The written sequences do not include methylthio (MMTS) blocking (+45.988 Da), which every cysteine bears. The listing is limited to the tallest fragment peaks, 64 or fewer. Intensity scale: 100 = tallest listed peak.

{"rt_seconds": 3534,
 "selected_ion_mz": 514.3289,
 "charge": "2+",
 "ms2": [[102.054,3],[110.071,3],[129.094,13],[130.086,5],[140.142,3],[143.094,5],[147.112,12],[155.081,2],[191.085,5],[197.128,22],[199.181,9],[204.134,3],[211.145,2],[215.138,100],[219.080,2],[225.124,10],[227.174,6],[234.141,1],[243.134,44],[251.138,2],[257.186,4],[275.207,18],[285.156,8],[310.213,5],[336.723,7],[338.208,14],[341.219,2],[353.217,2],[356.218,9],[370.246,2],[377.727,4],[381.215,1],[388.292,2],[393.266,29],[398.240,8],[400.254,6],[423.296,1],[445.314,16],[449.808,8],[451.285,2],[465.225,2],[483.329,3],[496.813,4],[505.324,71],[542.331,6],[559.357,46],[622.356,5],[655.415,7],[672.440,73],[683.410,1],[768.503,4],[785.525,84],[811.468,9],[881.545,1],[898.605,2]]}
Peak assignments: 147.112 = y1 | 275.207 = y2 | 388.292 = y3 | 445.314 = y4 | 559.357 = y5 | 672.440 = y6 | 336.723 = y6(2+) | 785.525 = y7 | 393.266 = y7(2+) | 898.605 = y8 | 449.808 = y8(2+) | 243.134 = b2 | 356.218 = b3 | 881.545 = b8 | 130.086 = y1-17 | 542.331 = y5-17 | 655.415 = y6-17 | 768.503 = y7-17 | 225.124 = b2-18 | 338.208 = b3-18 | 622.356 = b6-18 | 102.054 = a1 | 215.138 = a2 | 505.324 = parent-18(2+) | 199.181 = internal II-28 | 227.174 = internal II | 285.156 = internal LNG | 341.219 = internal ILN | 398.240 = internal ILNG
Candidate sequences:
- EIILNGIKK - 99%
PTMs: none; Formula: C47H86N12O13; Precursor mass error: -0.5 ppm; Matched intensity: 85%; Backbone bonds with an ion: 8 of 8; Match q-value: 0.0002; From protein: Ground-like domain-containing protein (HPBE_LOCUS11975, A0A3P8CQW0); Order taken from the database: none

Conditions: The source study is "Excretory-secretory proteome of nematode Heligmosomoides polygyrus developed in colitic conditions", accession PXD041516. Species of origin: Heligmosomoides polygyrus bakeri. enzyme=trypsin. The experiment used LTQ Orbitrap Elite as its mass spectrometer.